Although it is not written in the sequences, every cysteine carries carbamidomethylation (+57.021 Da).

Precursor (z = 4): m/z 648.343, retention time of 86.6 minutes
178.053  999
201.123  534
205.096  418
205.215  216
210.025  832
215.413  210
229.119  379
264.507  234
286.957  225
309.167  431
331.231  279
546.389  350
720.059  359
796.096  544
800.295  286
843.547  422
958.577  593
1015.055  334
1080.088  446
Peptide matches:
1. GFVEEDFAKVAEYFDKAVTIALK, toss-up, 60%
Peak labels:
331.231	y3
958.577	y9
1015.055	y18++
720.059	y19+++
796.096	y21+++
205.096	b2

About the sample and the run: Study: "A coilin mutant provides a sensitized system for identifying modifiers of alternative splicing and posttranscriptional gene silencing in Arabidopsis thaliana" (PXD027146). Origin (species): Arabidopsis thaliana. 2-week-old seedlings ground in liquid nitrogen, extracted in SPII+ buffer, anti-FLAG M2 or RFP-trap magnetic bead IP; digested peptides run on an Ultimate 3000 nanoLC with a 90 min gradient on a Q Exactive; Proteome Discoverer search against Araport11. Proteins were subjected to digestion with trypsin. Mass spectrometer: Q Exactive. Fragmentation method: HCD.